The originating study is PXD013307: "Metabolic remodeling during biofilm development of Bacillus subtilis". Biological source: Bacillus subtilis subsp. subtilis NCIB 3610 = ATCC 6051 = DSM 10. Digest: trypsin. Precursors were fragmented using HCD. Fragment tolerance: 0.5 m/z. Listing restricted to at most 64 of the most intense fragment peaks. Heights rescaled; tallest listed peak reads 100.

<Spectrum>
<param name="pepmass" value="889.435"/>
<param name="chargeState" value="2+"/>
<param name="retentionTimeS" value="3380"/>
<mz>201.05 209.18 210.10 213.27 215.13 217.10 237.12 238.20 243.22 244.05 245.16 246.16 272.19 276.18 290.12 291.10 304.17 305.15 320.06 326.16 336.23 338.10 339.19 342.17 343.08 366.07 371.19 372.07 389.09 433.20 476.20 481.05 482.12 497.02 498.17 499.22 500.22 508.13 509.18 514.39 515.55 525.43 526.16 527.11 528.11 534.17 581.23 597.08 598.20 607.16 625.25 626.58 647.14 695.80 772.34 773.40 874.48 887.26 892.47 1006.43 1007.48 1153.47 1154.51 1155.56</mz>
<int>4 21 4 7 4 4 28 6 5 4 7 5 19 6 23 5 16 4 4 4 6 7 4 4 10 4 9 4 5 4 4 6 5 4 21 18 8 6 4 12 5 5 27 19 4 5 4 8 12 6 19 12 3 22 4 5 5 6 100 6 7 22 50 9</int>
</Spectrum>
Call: GMTVHVFDPFLTEER, 0.99
Chemical formula: C80H120N20O24S
Calculated mass: 1776.8505 Da
Share of listed intensity explained: 33%
Backbone bonds with an ion: 10 of 14
Species: Bacillus subtilis
Peptide ends: one end was not made by the enzyme
Explained peaks: 526.16 [b5]; 290.12 [b3]; 1153.47 [y9]; 695.80 [y11 2+]; 498.17 [a5]; 625.25 [b6]; 272.19 [b3-H2O]; 304.17 [y2]; 371.19 [b4-H2O]; 1006.43 [y8]; 887.26 [b8]; 508.13 [b5-H2O]; 607.16 [b6-H2O]; 534.17 [y4]; 389.09 [b4]; 874.48 [y7-NH3]; 772.34 [b7]; 433.20 [y3]; 647.14 [y5]